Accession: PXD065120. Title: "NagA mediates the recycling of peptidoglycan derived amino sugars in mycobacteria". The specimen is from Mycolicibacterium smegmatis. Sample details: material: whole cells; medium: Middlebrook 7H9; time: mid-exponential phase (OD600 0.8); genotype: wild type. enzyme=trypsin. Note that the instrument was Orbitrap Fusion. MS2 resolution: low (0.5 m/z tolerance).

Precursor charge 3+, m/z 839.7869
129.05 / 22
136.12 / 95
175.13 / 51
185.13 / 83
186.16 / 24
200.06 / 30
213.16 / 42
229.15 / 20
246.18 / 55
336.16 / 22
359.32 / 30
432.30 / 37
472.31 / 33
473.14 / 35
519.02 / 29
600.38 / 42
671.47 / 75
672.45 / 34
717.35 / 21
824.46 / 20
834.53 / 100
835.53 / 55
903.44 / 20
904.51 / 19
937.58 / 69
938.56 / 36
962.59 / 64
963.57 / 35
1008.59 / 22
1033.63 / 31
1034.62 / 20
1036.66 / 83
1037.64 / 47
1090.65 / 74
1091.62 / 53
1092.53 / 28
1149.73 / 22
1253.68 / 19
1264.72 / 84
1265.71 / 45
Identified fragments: 834.53 is y7; 136.12 is imm Y; 1264.72 is b12; 1036.66 is b10; 671.47 is y6; 1090.65 is y10; 937.58 is b9; 962.59 is y8; 835.53 is y7 13C; 246.18 is y2; 1091.62 is y10 13C; 175.13 is y1; 1037.64 is b10 13C; 1265.71 is b12 13C; 600.38 is y5; 938.56 is b9 13C; 963.57 is y8 13C; 672.45 is y6 13C; 472.31 is y4 or b5; 1033.63 is y9; 359.32 is y3; 519.02 is b10^2; 1008.59 is a10; 1149.73 is b11; 336.16 is y6^2; 824.46 is b8; 1034.62 is y9 13C; 229.15 is y2-NH3; 1253.68 is y11
Proposed sequence: ASESPRPVLVIDYGAQYAQLIAR [secure, 99%]
Monoisotopic mass: 2516.3387 Da
Precursor error: +0.1 ppm
Bonds covered: 14 of 22
Order not fixed by the main ion series: A1-V8, Q19-L20